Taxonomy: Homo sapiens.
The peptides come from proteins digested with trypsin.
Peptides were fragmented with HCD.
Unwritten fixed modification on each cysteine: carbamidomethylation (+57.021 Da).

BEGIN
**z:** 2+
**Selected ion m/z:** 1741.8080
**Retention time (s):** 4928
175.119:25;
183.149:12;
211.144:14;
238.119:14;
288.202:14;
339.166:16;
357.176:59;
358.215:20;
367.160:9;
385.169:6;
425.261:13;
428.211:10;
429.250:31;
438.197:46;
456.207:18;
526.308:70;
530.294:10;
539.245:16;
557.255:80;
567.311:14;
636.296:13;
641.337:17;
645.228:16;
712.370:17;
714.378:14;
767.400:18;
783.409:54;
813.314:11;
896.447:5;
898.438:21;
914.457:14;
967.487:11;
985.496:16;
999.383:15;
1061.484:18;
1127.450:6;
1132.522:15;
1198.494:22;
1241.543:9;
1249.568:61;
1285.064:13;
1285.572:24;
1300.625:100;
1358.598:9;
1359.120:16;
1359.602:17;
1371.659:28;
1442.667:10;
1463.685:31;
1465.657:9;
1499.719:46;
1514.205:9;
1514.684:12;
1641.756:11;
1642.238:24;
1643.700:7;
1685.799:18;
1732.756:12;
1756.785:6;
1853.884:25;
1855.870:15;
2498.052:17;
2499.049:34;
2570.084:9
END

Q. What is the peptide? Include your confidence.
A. [+42.0106]-SAPSATPIFAPGENCSPAWGAAPAAYDAADTHLR - near certain

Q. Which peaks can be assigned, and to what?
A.
- 175.119: y1
- 183.149: internal-PI-28
- 211.144: internal-PI
- 288.202: y2
- 357.176: a4
- 367.160: b4-18
- 385.169: b4
- 425.261: y3
- 428.211: a5
- 429.250: internal-PIFA
- 438.197: b5-18
- 456.207: b5
- 526.308: y4
- 539.245: b6-18
- 557.255: b6
- 567.311: internal-PSATPI
- 636.296: b7-18
- 641.337: y5
- 645.228: internal-PGENCS
- 712.370: y6
- 767.400: b8
- 783.409: y7
- 896.447: b9-18
- 898.438: y8
- 914.457: b9
- 967.487: b10-18
- 985.496: b10
- 1061.484: y9
- 1132.522: y10
- 1249.568: y24^2
- 1285.064: y25^2
- 1285.572: y25^2 M+1
- 1300.625: y12
- 1358.598: y26^2
- 1371.659: y13
- 1463.685: y28^2
- 1499.719: y15
- 1514.205: y29^2
- 1641.756: y32^2
- 1685.799: y16
- 1853.884: y18